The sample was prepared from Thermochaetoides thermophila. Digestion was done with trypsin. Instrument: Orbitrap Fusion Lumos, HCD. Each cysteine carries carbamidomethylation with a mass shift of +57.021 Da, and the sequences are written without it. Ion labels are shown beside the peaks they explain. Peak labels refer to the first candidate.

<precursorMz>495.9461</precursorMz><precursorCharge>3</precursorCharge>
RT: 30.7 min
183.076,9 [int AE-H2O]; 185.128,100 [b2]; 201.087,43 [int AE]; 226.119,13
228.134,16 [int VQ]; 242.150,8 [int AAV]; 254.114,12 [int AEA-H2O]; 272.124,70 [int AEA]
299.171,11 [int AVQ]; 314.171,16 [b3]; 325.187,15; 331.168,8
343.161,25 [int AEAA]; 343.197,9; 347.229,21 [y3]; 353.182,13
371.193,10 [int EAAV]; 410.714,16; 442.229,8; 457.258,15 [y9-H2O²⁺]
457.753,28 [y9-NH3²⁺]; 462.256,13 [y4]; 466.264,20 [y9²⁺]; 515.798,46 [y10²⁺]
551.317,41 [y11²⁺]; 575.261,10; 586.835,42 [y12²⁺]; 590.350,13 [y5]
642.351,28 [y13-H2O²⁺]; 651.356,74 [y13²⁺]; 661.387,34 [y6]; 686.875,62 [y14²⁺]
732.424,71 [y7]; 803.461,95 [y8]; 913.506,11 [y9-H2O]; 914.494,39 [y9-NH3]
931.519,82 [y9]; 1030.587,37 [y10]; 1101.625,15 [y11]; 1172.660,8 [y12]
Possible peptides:
1. LAEAAVQAAAKDSLK, probability 0.99
Modified residues: none; Elemental formula: C64H112N18O22; Matched intensity: 92%; Cleavages seen: 12 of 14; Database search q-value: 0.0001; Source protein: tRNA-intron lyase (CTHT_0069270, G0SHA1); Residues whose order the peaks leave open: S13-K15